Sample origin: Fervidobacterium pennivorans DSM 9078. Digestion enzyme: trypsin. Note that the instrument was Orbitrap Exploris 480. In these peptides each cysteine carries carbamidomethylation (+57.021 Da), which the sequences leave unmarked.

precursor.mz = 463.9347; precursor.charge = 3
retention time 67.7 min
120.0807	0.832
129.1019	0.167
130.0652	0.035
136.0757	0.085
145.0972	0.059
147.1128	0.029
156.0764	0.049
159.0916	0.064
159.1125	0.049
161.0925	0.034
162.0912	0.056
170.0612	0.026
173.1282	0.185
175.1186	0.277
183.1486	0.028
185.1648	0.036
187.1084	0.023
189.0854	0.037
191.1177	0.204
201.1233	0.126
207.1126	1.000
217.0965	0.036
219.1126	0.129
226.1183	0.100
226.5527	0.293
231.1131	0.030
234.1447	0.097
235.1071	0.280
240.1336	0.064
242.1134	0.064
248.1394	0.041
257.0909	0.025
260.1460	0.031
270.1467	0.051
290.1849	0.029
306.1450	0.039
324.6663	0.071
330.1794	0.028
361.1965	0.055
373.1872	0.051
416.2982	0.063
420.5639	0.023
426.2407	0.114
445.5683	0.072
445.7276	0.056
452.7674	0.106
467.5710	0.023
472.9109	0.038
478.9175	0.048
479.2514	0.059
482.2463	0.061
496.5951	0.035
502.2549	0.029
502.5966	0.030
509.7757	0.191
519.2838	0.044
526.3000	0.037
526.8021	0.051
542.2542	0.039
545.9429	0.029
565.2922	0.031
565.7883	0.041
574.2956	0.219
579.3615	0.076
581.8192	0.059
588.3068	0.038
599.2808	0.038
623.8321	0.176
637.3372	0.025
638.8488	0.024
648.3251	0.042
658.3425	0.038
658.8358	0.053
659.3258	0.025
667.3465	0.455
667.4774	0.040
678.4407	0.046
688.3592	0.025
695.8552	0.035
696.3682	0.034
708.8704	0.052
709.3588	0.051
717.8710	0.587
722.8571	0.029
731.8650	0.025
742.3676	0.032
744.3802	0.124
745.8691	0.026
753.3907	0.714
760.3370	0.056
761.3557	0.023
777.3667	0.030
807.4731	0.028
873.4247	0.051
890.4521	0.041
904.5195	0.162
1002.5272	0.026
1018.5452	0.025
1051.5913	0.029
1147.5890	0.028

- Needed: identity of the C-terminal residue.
  Arginine, symbol R.

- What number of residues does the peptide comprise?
  11 amino acid residues.

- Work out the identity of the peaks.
  120.0807  F immonium
136.0757  Y immonium
175.1186  y(1)
183.1486  a(2)
290.1849  y(4)(2+)
416.2982  y(3)
426.2407  y(10)(3+)
452.7674  y(7)(2+)
526.3000  y(8)(2+)
579.3615  y(4)
581.8192  y(9)-NH3(2+)
638.8488  y(10)(2+)
678.4407  y(5)
807.4731  y(6)
904.5195  y(7)
1051.5913  y(8)

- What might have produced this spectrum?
  LPQFPEVYKLR
Conf.: 0.99